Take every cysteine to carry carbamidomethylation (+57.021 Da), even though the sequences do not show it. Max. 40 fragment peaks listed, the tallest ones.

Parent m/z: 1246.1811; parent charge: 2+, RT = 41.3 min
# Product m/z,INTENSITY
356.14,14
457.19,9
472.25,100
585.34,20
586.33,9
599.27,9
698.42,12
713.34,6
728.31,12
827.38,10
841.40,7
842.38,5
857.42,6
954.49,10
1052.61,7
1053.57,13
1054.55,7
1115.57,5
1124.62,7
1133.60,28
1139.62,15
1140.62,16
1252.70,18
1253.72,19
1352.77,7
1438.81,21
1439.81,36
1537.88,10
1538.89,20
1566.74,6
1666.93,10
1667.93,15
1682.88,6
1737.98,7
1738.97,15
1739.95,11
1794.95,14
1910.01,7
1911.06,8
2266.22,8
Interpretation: IIPEETAAEVSVISK(bio)LLPAER
Certainty: high, 90%
Other possibilities: nothing close
Modified residues: biotinylation on K15
Elemental formula: C111H187N27O35S
Intensity explained: 58%
Bond coverage: 11 of 20
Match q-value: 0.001
Organism: Myxococcus xanthus
Neutral mass: 2490.348 Da
Fragment ions:
472.25 → y4
585.34 → y5
698.42 → y6
1052.61 → y7
1139.62 → y8
1252.70 → y9
1438.81 → y11
1537.88 → y12
1666.93 → y13
1737.98 → y14
1910.01 → y16
954.49 → b9
356.14 → int. PEE
599.27 → int. PEETAA
1140.62 → y8 13C
1439.81 → y11 13C
1667.93 → y13 13C

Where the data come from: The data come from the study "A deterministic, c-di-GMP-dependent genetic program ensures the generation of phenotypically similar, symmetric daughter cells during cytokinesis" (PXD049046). Material from Myxococcus xanthus was analysed. Experimental condition: material: cells; treatment: biotin 100 µM and cephalexin 35 µg/ml; time: 4 h; medium: 1% CTT liquid medium; extract: streptavidin enrichment of biotinylated proteins, on-bead tryptic digest. Digestion was done with trypsin. Instrument: Orbitrap Exploris 480; fragmentation: HCD.